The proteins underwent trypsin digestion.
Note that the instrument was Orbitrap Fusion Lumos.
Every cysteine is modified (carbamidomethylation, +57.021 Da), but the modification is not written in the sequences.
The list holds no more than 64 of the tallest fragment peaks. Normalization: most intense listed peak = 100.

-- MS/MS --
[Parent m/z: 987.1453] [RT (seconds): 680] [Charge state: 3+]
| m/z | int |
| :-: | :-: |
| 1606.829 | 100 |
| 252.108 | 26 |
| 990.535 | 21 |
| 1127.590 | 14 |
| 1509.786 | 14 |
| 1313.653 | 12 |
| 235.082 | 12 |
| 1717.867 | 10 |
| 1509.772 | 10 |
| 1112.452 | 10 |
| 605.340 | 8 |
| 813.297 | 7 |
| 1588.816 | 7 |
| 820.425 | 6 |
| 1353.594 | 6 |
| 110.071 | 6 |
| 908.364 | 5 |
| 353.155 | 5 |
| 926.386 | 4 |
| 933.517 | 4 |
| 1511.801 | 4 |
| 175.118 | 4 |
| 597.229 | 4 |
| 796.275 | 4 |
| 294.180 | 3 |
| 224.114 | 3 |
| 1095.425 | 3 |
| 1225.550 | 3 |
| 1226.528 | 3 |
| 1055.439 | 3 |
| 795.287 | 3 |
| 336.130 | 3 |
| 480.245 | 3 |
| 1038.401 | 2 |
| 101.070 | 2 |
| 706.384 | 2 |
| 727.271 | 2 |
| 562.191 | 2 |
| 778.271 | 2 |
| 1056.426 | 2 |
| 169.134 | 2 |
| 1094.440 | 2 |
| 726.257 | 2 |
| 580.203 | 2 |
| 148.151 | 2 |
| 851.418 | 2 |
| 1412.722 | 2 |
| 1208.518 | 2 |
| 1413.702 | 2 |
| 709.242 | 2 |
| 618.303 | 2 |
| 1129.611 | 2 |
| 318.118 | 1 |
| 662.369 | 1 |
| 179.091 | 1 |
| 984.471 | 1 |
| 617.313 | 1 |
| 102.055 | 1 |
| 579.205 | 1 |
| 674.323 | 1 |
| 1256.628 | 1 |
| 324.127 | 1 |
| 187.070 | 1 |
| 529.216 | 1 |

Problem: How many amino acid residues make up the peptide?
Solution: Its length is 27 residues.

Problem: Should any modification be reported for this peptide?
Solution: No modifications to list.

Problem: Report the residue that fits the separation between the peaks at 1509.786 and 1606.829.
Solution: Observed difference: 97.043. Matching residue: proline (P). Residue mass: 97.053.

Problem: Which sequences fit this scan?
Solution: NHTEDESLEGIQPPVGEHGLNTPFSVR
Confidence: 0.99

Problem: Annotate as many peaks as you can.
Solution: y15 at 1606.829, b2 at 252.108, y9 at 990.535, y10 at 1127.590, y14 at 1509.786, y12 at 1313.653, b2-17 at 235.082, y16-17 at 1717.867, b10 at 1112.452, y5 at 605.340, b7 at 813.297, y15-18 at 1588.816, y7 at 820.425, b12 at 1353.594, immonium H at 110.071, b8-18 at 908.364, b3 at 353.155, b8 at 926.386, y8 at 933.517, y1 at 175.118, b5 at 597.229, b7-17 at 796.275, int. PPV at 294.180, a2 at 224.114, b10-17 at 1095.425, b11 at 1225.550, b9 at 1055.439, b7-18 at 795.287, b3-17 at 336.130, int. PPVGE at 480.245, b9-17 at 1038.401, immonium Q at 101.070, y6 at 706.384, b10-18 at 1094.440, b6 at 726.257, b5-17 at 580.203, y13 at 1412.722, b11-17 at 1208.518, b6-17 at 709.242, immonium E at 102.055, b5-18 at 579.205, y11 at 1256.628, int. GEH at 324.127, int. EG at 187.070

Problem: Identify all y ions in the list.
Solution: y1, y5, y6, y7, y8, y9, y10, y11, y12, y13, y14 and y15.

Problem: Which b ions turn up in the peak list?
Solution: b2, b3, b5, b6, b7, b8, b9, b10, b11 and b12.

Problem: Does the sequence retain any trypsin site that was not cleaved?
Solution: None were missed.

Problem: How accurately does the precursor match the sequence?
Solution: The theoretical m/z is 987.1442, which gives an error of +1.1 ppm.